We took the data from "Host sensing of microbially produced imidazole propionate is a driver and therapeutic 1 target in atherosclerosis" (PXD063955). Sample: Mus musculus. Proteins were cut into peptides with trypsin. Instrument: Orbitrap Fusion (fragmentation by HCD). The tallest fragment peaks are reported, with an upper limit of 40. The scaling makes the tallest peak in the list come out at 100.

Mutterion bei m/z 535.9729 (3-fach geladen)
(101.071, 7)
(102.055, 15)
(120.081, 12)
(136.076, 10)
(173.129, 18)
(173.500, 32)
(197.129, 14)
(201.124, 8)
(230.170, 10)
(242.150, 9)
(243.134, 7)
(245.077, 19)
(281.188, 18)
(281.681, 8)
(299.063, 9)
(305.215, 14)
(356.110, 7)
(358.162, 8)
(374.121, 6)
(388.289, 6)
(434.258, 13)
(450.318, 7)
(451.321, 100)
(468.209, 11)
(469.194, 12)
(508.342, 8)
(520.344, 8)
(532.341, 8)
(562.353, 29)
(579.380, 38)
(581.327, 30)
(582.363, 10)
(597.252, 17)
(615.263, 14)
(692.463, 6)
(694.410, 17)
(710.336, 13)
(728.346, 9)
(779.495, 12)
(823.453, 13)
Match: QLEDELVSLQK(+304.21)
Match confidence: 0.99
Lower-ranked matches: none
PTMs: a TMTpro tag on K11; Molecular formula: C64[13C]7H121N15[15N]2O24; Calculated mass: 1604.8946 Da; Mass error: +1.4 ppm; Intensity explained: 63%; Backbone bonds with an ion: 7 of 10; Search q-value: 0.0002; Protein: Tropomyosin alpha-1 chain (Tpm1, P58771); Taxon: Mus musculus
Peak annotations: {"101.071": "a1", "102.055": "imm(E)", "173.129": "internal SL-CO", "201.124": "internal SL", "242.150": "b2", "243.134": "internal LE", "245.077": "internal ED", "281.681": "y2-NH3²⁺", "305.215": "tag ion", "356.110": "internal EDE-H2O", "358.162": "internal LED", "374.121": "internal EDE", "451.321": "y1", "468.209": "b4-H2O", "469.194": "b4-NH3", "562.353": "y2-NH3", "579.380": "y2", "597.252": "b5-H2O", "615.263": "b5", "692.463": "y3", "710.336": "b6-H2O", "728.346": "b6", "779.495": "y4"}